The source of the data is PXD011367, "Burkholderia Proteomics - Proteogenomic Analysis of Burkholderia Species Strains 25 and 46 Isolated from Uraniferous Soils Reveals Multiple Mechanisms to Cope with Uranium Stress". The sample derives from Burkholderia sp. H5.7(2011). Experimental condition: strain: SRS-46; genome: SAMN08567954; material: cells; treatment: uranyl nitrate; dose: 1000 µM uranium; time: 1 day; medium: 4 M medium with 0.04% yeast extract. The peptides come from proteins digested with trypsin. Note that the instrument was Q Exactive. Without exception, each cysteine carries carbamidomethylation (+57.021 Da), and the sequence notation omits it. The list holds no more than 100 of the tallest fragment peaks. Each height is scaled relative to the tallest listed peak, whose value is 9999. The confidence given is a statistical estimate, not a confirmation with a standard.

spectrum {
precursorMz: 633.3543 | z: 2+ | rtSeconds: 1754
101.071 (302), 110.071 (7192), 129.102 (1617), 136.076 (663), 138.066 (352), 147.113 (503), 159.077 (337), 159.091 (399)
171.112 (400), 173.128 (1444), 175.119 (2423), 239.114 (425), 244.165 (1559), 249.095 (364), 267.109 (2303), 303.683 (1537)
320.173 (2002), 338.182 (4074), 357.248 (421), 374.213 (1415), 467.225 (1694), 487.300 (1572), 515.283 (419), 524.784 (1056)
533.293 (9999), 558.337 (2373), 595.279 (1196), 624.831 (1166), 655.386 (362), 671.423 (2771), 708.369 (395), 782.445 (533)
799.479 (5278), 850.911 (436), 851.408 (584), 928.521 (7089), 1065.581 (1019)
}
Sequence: SLHEQLALAQR
Match probability: 99%
Mods: none
Molecular formula: C54H92N18O17
Calculated mass: 1264.6888 Da
Precursor mass error: +4.2 ppm
Order not fixed by the main ion series: S1-L2, A9-Q10
What each peak is: y1 175.119 | y3 374.213 | y4 487.300 | y5 558.337 | y6 671.423 | y7 799.479 | y8 928.521 | y9 1065.581 | y9²⁺ 533.293 | b3 338.182 | b4 467.225 | b5 595.279 | b6 708.369 | y7-NH3 782.445 | y9-NH3²⁺ 524.784 | b3-H2O 320.173 | a2 173.128 | int. HE-CO 239.114 | int. HE 267.109 | imm. Q 101.071 | imm. H 110.071